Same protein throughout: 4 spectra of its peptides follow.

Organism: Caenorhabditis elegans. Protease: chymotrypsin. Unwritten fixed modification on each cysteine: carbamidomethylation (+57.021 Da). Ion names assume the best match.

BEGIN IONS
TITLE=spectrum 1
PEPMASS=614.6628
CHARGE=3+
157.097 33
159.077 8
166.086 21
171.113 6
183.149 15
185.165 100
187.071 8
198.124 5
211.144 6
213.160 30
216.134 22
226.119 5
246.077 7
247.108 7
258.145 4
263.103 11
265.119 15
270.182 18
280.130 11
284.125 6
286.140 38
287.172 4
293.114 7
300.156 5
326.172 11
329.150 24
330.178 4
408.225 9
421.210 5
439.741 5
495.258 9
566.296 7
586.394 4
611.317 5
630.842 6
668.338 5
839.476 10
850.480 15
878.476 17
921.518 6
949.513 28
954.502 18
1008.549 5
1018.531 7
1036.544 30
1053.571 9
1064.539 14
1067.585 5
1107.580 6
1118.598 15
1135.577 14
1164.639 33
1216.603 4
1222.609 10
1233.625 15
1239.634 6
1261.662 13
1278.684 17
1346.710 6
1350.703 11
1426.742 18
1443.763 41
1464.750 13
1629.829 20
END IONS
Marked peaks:
  166.086 y1
  185.165 a2
  213.160 b2
  263.103 y2-17
  270.182 b3
  280.130 y2
  284.125 int(GEP)
  287.172 int(ASK)
  300.156 int(IGE)
  326.172 int(PID)
  330.178 int(SKN)
  408.225 y3
  495.258 y4
  566.296 y5
  611.317 int(PIDER)
  668.338 int(PIDERG)
  1118.598 y10
  1216.603 y11-17
  1233.625 y11
  1346.710 y12
  1426.742 y13-17
  1443.763 y13
  1629.829 y15
Best hit: VIGEPIDERGPIASKNF, firm, 99%

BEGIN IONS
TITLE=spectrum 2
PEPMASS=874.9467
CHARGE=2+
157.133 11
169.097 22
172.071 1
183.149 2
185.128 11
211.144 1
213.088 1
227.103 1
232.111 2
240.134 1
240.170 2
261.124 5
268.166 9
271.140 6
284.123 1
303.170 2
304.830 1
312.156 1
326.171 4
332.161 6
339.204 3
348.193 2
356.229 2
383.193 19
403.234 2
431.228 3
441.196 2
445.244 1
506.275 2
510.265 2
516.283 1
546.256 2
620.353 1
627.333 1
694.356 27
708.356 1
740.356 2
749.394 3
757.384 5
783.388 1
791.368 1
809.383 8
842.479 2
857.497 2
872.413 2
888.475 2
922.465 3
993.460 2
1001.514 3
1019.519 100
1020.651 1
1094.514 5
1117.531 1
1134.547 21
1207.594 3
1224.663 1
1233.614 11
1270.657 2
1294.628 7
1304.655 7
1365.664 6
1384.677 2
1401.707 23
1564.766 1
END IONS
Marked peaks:
  157.133 a2
  169.097 int(PA)
  183.149 int(PL-28)
  185.128 b2
  211.144 int(PL)
  213.088 int(DP)
  261.124 int(YP)
  268.166 int(PAV)
  312.156 int(VDP)
  326.171 int(DPL)
  332.161 int(YPA)
  348.193 b3
  383.193 int(PAVD)
  431.228 int(YPAV)
  441.196 int(DPLD)
  445.244 b4
  506.275 y4
  510.265 y9^2
  516.283 b5
  694.356 y6
  791.368 y7-18
  809.383 y7
  922.465 y8
  1001.514 y9-18
  1019.519 y9
  1134.547 y10
  1233.614 y11
  1304.655 y12
  1384.677 y13-17
  1401.707 y13
  1564.766 y14
Best hit: AIYPAVDPLDSTSRIM, firm, 99%

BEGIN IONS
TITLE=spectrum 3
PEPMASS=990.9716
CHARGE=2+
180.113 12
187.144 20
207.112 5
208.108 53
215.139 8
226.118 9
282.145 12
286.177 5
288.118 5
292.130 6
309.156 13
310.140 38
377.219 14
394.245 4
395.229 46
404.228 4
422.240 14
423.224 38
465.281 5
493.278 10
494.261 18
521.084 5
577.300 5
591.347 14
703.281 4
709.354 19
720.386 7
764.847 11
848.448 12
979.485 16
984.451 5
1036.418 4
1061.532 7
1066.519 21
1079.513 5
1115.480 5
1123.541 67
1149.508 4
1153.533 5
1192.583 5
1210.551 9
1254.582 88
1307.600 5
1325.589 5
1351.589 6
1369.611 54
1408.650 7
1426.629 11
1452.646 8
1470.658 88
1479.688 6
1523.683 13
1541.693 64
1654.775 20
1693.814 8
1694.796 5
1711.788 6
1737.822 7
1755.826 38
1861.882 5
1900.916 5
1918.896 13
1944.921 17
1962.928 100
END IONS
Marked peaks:
  187.144 int(TL-28)
  208.108 b2-18
  215.139 int(TL)
  226.118 b2
  286.177 int(TLA)
  288.118 int(ATD)
  309.156 b3-18
  310.140 b3-17
  422.240 b4-18
  423.224 b4-17
  493.278 b5-18
  494.261 b5-17
  591.347 y5
  709.354 b7-18
  720.386 y6
  764.847 b14-18^2
  848.448 y7
  979.485 y8
  984.451 b10-18
  1066.519 y9
  1115.480 b11-18
  1123.541 y10
  1254.582 y11
  1351.589 y12-18
  1369.611 y12
  1452.646 y13-18
  1470.658 y13
  1523.683 y14-18
  1541.693 y14
  1654.775 y15
  1737.822 y16-18
  1755.826 y16
  1861.882 b17
Best hit: QPTLATDMGSMQERITTT, firm, 99%

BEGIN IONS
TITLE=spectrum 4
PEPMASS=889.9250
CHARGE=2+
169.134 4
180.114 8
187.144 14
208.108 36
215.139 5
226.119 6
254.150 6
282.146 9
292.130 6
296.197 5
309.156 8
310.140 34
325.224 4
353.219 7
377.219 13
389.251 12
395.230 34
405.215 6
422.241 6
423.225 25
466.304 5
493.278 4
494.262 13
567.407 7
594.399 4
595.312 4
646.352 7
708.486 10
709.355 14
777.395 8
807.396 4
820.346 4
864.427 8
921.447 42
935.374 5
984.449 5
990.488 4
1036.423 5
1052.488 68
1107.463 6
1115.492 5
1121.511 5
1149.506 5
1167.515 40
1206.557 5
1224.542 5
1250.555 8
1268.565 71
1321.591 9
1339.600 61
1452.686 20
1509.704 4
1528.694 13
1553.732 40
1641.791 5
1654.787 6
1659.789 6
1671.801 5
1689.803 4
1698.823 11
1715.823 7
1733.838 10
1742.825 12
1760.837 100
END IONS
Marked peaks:
  208.108 b2-18
  215.139 y2-18
  226.119 b2
  309.156 b3-18
  310.140 b3-17
  389.251 y3
  422.241 b4-18
  423.225 b4-17
  493.278 b5-18
  494.262 b5-17
  595.312 b6-17
  646.352 y5
  709.355 b7-18
  777.395 y6
  864.427 y7
  921.447 y8
  984.449 b10-18
  1052.488 y9
  1115.492 b11-18
  1149.506 y10-18
  1167.515 y10
  1250.555 y11-18
  1268.565 y11
  1321.591 y12-18
  1339.600 y12
  1452.686 y13
  1528.694 b14-18
  1553.732 y14
  1659.789 b15
Best hit: QPTLATDMGSMQERIT, firm, 99%

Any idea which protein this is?
ATP synthase subunit beta, mitochondrial (atp-2, P46561).

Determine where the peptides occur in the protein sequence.
VIGEPIDERGPIASKNF (156-172), QPTLATDMGSMQERIT (341-356), QPTLATDMGSMQERITTT (341-358), AIYPAVDPLDSTSRIM (402-417).

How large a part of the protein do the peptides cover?
The peptides cover 51 of the 538 residues, i.e. 9%.